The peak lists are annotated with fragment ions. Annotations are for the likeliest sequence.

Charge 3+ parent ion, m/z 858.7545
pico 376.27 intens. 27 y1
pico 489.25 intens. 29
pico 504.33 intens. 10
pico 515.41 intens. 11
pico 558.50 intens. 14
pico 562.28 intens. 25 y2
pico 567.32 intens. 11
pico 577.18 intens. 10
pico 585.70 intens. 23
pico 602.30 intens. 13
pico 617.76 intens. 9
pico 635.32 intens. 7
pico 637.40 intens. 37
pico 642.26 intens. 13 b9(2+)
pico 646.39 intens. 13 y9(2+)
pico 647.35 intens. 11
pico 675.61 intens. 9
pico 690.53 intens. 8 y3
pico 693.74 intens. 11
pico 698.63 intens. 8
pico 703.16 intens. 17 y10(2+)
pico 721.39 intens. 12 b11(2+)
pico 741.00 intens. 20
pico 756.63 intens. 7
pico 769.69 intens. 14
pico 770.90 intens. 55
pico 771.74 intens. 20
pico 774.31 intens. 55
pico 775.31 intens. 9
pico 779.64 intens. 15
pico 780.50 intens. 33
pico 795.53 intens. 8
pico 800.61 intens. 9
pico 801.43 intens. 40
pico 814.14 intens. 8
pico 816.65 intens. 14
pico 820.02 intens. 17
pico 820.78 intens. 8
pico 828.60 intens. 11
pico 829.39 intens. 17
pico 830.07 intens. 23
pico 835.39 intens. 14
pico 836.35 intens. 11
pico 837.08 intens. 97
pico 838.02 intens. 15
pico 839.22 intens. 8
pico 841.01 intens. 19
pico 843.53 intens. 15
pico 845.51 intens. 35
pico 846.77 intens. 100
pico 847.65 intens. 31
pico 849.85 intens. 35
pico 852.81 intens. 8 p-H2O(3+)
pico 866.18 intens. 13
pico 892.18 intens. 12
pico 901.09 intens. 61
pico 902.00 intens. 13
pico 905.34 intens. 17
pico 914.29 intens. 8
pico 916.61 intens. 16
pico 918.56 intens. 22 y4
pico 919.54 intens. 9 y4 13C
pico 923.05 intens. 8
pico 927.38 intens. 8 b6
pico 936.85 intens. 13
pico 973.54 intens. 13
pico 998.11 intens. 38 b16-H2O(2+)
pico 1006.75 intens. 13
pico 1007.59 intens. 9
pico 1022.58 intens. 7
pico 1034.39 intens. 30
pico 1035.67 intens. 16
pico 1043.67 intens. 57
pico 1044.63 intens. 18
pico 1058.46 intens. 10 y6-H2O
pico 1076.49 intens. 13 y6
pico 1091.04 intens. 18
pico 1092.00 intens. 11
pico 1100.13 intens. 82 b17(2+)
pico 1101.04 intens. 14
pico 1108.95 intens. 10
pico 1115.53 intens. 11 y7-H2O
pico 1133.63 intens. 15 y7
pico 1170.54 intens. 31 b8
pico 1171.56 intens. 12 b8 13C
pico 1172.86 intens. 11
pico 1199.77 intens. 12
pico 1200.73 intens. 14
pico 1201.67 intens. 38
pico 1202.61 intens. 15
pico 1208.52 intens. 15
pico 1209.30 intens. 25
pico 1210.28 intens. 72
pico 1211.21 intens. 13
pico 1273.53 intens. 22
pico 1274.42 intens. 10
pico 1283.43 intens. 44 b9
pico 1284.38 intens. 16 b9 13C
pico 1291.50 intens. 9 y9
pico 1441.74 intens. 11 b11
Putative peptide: [+229.1629]-GPC[+125.0477]VSENEIGTGGTC[+125.0477]QWK[+229.1629] (0.99)
Mods: a TMT 6/10/11-plex tag on the N-terminus, N-ethylmaleimide on C3, N-ethylmaleimide on C15 and a TMT 6/10/11-plex tag on K18 | Elemental formula: C105[13C]8H174N26[15N]2O36S2 | Calculated monoisotopic mass: 2573.2296 Da | Matched intensity: 22% | Bonds covered: 9 of 17 | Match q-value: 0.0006 | Source protein: Protein transport protein Sec23A (Sec23a, Q01405) | Protein positions: 430-447 | Measured neutral mass: 2573.242 Da | Order not fixed by the main ion series: G1-E6, N7-E8, G10-T11, G13-T14

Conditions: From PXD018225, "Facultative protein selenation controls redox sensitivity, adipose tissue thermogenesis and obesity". Source species: Mus musculus. The protease used was trypsin. Instrument: LTQ Orbitrap Velos (fragmentation by CID). MS2 resolution: low (0.5 m/z tolerance).